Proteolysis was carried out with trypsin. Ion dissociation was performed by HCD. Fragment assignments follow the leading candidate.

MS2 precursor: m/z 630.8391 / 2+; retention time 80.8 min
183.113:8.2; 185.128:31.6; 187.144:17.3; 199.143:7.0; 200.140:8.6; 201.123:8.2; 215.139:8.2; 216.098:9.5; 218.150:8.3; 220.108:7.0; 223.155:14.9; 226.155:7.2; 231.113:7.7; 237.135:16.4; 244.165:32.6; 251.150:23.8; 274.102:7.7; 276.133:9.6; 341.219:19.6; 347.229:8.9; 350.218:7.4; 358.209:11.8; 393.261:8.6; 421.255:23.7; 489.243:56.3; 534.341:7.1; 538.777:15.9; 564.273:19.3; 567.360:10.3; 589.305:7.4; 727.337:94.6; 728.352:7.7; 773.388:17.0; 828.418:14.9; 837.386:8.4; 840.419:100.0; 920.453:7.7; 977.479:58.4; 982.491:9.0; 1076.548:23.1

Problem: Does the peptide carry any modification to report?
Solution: None.

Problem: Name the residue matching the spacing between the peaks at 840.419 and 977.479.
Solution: The peaks are 137.060 apart, matching histidine (H) with residue mass 137.059.

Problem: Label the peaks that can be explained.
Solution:
  185.128 b(2)
  223.155 HL-CO internal
  237.135 VH internal
  251.150 HL internal
  350.218 IVH internal
  393.261 a(4)
  421.255 b(4)
  489.243 y(8)^2+
  534.341 b(5)
  538.777 y(9)^2+
  564.273 y(5)
  727.337 y(6)
  840.419 y(7)
  977.479 y(8)
  982.491 b(9)-NH3
  1076.548 y(9)

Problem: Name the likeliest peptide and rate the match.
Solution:
  AIVHLYNSTSR (0.99)

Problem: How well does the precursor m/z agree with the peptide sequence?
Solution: Expected m/z 630.8384; deviation +1.1 ppm.

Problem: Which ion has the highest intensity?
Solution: The ion at m/z 840.419 is y(7), corresponding to the last 7 residues (LYNSTSR), charge 1+.

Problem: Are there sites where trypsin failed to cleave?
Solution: Count: 0.

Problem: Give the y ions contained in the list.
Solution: y5, y6, y7, y8 and y9.